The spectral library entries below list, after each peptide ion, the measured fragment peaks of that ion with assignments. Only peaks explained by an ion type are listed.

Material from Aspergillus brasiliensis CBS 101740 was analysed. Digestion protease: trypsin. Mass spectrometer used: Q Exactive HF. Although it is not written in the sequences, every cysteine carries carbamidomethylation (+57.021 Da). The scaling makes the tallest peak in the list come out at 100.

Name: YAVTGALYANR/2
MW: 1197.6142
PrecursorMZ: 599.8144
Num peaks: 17
86.10 29 imm L/I
87.06 11 imm N
136.08 100 imm Y
143.12 25 int. AV-CO
171.11 20 int. AV
175.12 17 y1+
201.12 15 int. VT
207.11 58 a2+
235.11 81 b2+
360.20 8 y3+
523.26 21 y4+
636.35 14 y5+
707.38 8 y6+
764.40 46 y7+
865.45 74 y8+
964.52 33 y9+
1035.54 10 y10+
ID confidence: very strong, 99%